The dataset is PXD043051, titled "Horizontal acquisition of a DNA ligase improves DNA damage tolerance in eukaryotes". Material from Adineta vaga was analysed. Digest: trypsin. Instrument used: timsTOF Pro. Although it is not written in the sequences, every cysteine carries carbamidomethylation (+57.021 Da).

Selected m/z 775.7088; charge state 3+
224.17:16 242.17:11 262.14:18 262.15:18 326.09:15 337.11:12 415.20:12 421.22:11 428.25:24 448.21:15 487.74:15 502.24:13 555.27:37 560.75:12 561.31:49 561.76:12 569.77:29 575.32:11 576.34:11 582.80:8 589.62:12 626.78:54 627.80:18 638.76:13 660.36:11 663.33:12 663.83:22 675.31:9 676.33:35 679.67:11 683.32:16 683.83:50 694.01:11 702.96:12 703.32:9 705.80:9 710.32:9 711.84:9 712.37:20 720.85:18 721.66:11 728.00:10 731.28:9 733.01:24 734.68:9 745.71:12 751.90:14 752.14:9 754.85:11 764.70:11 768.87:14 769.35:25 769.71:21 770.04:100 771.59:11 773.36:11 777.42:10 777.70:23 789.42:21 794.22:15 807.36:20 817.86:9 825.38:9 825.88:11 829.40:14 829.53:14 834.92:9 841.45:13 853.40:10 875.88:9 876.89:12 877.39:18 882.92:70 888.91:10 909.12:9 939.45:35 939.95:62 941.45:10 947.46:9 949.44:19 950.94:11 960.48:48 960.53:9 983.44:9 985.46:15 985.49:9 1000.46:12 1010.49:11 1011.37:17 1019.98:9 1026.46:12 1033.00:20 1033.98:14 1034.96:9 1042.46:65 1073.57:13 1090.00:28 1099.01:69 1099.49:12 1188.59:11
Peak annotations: -
Candidates, best first: no reliable match